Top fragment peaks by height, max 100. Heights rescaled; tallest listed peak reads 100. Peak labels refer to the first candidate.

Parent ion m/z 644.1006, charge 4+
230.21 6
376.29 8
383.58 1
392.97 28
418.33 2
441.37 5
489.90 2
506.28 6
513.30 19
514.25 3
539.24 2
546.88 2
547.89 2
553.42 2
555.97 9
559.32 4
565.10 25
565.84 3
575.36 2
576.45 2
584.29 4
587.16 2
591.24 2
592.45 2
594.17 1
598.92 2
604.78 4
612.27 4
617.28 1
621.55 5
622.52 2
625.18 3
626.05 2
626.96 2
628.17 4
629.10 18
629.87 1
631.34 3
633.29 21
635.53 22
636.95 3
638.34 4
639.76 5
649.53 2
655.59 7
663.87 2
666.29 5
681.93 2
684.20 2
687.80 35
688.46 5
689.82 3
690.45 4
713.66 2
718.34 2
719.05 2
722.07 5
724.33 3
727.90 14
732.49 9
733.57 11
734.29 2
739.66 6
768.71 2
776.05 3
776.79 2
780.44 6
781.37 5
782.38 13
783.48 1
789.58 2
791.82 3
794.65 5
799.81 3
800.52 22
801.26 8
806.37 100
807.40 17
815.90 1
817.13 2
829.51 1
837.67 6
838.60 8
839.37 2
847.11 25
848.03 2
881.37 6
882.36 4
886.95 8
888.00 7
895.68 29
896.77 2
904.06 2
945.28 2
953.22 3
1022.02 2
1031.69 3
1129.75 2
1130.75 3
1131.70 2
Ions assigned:
376.29: y1
513.30: y2
555.97: y7²⁺
847.11: y10²⁺
565.10: y10³⁺
506.28: b2
666.29: b3
780.44: b4
732.49: b8²⁺
895.68: b11²⁺
687.80: b13³⁺
733.57: b14³⁺
638.34: a3
392.97: y4²⁺ or b1
886.95: b11-NH3²⁺ or b11-H2O²⁺
514.25: y2 iso1
Match: [TMT6plex]-YLC[Carbamidomethyl]NTPQK[TMT6plex]PNDRDHK[TMT6plex] - 99%
Modifications: a TMT 6/10/11-plex tag on the N-terminus, carbamidomethylation on C3, a TMT 6/10/11-plex tag on K8 and a TMT 6/10/11-plex tag on K15
Theoretical neutral mass: 2572.3789 Da
Matched intensity: 33%
Bonds covered: 8 of 14
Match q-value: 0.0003
Measured neutral mass: 2572.373 Da
Stretches of unproven order: Y1-L2, P6-K8, P9-D11, R12-D13

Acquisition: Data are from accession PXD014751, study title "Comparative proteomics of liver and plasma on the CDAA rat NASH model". In terms of species, the sample is from Rattus norvegicus. The sample: strain: Han Wistar (RjHan:WI); time: 12 weeks on diet; diet: CDAA and CSAA animals mixed in one TMT plex. Proteins were subjected to digestion with trypsin. The instrument was Orbitrap Fusion Lumos, and the fragmentation method was CID. Low-resolution MS/MS; allow 0.5 m/z on fragment masses.